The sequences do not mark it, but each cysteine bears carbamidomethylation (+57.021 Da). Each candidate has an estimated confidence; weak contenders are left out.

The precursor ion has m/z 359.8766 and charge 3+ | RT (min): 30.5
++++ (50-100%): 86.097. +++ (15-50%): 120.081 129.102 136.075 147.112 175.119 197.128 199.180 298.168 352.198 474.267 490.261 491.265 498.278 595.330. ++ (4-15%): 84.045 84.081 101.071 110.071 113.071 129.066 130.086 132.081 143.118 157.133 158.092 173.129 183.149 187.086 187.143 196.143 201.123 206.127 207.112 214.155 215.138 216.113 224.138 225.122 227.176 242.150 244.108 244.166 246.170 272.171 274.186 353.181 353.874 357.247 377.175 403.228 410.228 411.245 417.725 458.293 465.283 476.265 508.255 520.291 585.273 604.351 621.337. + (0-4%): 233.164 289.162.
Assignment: QLQIPSHVR
Reliability: very strong, 99%
PTMs: none
Matched intensity: 47%
Bonds covered: 6 of 8
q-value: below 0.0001
Measured neutral mass: 1076.608 Da
Annotated peaks:
- 86.10: L/I immonium
- 175.12: y(1)
- 298.17: y(5)^2
- 595.33: y(5)
- 498.28: y(4)
- 352.20: b(3)-H2O
- 214.16: a(2)
- 101.07: a(1)
- 84.05: Q-NH3 immonium
- 353.18: b(3)-NH3
- 110.07: H immonium
- 411.25: y(3)
- 465.28: b(4)-H2O
- 274.19: y(2)
- 206.13: y(3)^2
- 225.12: b(2)-NH3
- 224.14: b(2)-H2O
- 242.15: b(2)
- 410.23: y(7)-NH3^2
- 353.87: precursor-H2O^3
- 158.09: y(1)-NH3
- 289.16: y(5)-H2O^2

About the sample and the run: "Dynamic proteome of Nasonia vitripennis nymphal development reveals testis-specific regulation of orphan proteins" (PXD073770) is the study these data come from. Organism of origin: Nasonia vitripennis. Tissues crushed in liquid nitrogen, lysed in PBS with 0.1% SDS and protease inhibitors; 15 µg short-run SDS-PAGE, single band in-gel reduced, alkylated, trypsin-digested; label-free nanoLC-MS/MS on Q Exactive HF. Digested with trypsin. The mass spectrometer was Q Exactive HF.